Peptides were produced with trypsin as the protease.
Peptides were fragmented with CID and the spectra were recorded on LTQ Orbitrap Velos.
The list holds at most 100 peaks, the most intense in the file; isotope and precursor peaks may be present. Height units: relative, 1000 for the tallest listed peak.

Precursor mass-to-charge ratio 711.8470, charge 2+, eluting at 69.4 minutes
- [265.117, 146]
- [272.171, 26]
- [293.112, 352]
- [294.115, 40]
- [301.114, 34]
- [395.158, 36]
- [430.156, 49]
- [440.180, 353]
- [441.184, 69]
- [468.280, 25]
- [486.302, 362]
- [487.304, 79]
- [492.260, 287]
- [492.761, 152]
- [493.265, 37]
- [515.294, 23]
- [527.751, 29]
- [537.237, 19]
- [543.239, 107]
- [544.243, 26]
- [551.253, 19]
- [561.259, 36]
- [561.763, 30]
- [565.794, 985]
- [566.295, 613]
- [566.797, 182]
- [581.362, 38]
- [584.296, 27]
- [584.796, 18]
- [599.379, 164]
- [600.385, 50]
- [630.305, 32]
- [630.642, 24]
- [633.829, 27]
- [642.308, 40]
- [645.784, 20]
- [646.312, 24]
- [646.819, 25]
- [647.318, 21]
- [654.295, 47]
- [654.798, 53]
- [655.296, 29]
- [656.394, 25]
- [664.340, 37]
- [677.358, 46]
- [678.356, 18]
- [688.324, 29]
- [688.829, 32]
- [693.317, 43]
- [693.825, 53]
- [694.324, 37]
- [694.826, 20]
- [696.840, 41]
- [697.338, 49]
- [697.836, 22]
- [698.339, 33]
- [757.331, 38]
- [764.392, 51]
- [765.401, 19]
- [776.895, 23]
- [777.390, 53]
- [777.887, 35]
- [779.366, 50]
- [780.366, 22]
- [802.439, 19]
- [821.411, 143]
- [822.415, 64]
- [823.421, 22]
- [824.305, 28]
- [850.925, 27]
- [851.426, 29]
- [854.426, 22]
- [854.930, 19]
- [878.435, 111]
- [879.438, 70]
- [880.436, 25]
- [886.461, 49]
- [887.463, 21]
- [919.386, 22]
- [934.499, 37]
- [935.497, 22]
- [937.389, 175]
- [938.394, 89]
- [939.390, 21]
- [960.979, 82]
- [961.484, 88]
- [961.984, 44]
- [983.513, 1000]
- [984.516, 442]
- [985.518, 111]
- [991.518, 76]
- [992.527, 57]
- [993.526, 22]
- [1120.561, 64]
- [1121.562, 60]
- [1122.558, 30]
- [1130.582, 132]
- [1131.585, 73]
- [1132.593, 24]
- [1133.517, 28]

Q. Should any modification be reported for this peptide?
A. No modification to report.

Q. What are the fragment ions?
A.
m/z 486.30: y_4
m/z 599.38: y_5
m/z 886.46: y_8
m/z 983.51: y_9
m/z 492.26: y_9^2
m/z 1130.58: y_10
m/z 565.79: y_10^2
m/z 293.11: b_2
m/z 440.18: b_3
m/z 537.24: b_4
m/z 824.31: b_7
m/z 937.39: b_8
m/z 919.39: b_8-H2O
m/z 265.12: a_2
m/z 294.12: b_2 13C
m/z 441.18: b_3 13C
m/z 487.30: y_4 13C
m/z 492.76: y_9^2 13C
m/z 493.27: y_9^2 13C2
m/z 566.30: y_10^2 13C
m/z 566.80: y_10^2 13C2
m/z 600.39: y_5 13C
m/z 887.46: y_8 13C
m/z 938.39: b_8 13C
m/z 939.39: b_8 13C2
m/z 984.52: y_9 13C
m/z 985.52: y_9 13C2
m/z 1131.59: y_10 13C
m/z 1132.59: y_10 13C2

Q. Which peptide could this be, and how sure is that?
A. YEFPGDDIPITR
Posterior probability: 0.99